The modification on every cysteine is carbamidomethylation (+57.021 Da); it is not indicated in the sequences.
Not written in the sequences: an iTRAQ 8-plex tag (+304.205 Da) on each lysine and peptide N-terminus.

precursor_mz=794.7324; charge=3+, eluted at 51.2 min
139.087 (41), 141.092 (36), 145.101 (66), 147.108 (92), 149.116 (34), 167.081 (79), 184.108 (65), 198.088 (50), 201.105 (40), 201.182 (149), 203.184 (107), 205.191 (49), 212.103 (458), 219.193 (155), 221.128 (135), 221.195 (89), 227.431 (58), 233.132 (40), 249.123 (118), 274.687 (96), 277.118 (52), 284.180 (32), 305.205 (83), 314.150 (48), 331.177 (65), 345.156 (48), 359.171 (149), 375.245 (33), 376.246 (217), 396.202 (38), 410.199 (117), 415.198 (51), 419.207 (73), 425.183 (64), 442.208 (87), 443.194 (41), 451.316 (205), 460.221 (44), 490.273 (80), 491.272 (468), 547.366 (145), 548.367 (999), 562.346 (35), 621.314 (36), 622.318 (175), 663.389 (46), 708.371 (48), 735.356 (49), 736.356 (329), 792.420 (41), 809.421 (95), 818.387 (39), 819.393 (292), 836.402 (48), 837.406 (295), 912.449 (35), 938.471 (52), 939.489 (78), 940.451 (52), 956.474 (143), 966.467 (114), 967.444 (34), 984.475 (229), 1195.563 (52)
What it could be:
#1 ADMNTFPNFTFEDPK (confidence 99%)
Modified residues: only the fixed ones
Formula: C94[13C]14H160N24[15N]2O32S
Calculated mass: 2381.1823 Da
Error: -2.9 ppm
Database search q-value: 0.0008
Residues the ladder does not order: P7-N8, F9-T10, F11-E12
Peak labels: 451.316 (y1), 548.367 (y2), 274.687 (y2^2), 663.389 (y3), 939.489 (y5), 376.246 (b1), 491.272 (b2), 622.318 (b3), 736.356 (b4), 837.406 (b5), 984.475 (b6), 1195.563 (b8), 819.393 (b5-H2O), 966.467 (b6-H2O), 967.444 (b6-NH3), 956.474 (a6), 184.108 (int(PN-CO)), 212.103 (int(PN)), 221.128 (int(TF-CO)), 249.123 (int(TF)), 277.118 (int(FE)), 359.171 (int(FPN))

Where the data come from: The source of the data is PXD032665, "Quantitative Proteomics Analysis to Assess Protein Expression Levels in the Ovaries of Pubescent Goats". Source species: Capra hircus. Sample details: strain: Anhui white goat; material: ovary; itraq mix: prepubertal and pubertal ovaries. The proteins had been digested by trypsin. The instrument in this experiment was Q Exactive HF.